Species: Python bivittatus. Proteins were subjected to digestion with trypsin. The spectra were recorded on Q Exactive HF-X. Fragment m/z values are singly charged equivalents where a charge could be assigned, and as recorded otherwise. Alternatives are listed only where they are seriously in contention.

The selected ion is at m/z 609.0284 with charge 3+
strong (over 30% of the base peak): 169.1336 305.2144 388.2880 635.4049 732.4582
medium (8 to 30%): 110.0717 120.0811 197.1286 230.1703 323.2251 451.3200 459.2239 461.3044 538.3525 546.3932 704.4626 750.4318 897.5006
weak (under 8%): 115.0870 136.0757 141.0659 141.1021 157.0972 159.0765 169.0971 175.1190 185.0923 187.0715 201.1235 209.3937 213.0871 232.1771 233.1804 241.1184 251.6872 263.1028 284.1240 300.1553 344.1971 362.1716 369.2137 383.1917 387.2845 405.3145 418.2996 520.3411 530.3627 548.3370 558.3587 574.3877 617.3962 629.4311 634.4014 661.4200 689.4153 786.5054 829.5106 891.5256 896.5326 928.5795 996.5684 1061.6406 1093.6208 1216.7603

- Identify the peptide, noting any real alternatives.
  ADIK[TMTpro]PVFDPSK[TMTpro]
Probability: 0.99

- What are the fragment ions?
  120.08	imm(F)
157.10	internal PS-CO
159.08	a2
169.13	internal PV-CO
185.09	internal PS
187.07	b2
197.13	internal PV
213.09	internal DP
263.10	internal FD
300.16	b3
305.21	whole tag
344.20	internal PVF
362.17	internal VFD
451.32	y1
459.22	internal PVFD
520.34	y2-H2O
530.36	internal K[TMTpro]P
538.35	y2
546.39	internal IK[TMTpro]
617.40	y3-H2O
629.43	internal K[TMTpro]PV
635.40	y3
661.42	internal DIK[TMTpro]
704.46	a4
732.46	b4
750.43	y4
829.51	b5
897.50	y5
928.58	b6
996.57	y6
1093.62	y7